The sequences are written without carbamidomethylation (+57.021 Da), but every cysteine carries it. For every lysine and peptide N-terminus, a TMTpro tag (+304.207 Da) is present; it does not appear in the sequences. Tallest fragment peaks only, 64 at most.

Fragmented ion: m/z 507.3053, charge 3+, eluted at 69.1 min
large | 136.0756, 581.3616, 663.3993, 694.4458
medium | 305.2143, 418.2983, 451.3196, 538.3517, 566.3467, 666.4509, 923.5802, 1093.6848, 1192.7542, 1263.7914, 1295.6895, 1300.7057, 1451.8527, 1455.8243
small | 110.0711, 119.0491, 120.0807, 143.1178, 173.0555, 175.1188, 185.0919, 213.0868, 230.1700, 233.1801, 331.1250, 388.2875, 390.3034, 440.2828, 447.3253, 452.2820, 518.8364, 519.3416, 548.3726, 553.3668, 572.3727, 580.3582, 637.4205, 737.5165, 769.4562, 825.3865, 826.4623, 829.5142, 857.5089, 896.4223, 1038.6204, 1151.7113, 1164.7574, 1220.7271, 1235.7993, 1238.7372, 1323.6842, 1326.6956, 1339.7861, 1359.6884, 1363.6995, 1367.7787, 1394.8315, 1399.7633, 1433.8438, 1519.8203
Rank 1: IYIYPDK (prob. 99%)
Mods: only the fixed ones
Theoretical neutral mass: 1518.8943 Da
Error: -0.2 ppm
Explained intensity: 64%
Backbone bonds with an ion: 6 of 6
Neutral mass: 1518.894 Da
Identified fragments: Y immonium 136.0756; internal PD-CO 185.0919; internal PD 213.0868; intact tag 305.2143; a1 390.3034; b1 418.2983; y1 451.3196; a2 553.3668; y2 566.3467; b2 581.3616; y3 663.3993; a3 666.4509; b3 694.4458; y4 826.4623; a4 829.5142; b4 857.5089

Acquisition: The sample analysed here came from Rattus norvegicus. Sample details: material: hippocampus; time: young adult (8 weeks old at start); tmt mix: ethanol gavage and water gavage rats; fraction: 13. Enzymatic digestion was performed using trypsin. Acquired on Q Exactive HF.